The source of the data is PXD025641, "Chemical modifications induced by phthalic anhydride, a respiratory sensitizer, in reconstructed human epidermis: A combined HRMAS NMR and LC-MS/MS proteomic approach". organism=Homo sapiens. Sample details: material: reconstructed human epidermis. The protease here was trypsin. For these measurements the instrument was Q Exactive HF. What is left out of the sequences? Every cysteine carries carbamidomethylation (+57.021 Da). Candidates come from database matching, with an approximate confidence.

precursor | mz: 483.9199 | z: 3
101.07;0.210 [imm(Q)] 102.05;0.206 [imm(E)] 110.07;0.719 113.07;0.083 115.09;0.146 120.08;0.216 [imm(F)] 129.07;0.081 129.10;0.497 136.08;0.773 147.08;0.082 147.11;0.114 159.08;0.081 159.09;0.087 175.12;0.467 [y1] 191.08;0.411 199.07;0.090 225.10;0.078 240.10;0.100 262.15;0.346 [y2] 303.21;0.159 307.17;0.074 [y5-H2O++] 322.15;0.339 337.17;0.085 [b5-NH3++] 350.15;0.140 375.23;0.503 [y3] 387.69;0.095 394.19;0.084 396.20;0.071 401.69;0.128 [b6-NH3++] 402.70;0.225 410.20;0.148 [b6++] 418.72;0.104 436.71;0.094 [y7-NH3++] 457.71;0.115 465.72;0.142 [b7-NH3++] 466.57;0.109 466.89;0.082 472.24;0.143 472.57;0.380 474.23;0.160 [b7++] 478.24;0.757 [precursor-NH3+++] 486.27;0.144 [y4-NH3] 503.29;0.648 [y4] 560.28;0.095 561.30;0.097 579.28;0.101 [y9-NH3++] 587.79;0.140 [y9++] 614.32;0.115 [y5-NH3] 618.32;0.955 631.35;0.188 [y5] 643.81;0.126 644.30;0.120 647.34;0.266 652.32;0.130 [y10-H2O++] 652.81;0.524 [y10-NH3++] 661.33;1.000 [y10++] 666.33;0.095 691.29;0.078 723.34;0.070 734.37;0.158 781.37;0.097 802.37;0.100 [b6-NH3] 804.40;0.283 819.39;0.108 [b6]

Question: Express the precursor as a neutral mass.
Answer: Subtract 1.00728 from the m/z and multiply the result by 3: 1448.738 Da.

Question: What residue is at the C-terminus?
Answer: Arginine (R)

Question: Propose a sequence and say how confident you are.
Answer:
1) KFREEEQQLSR 0.99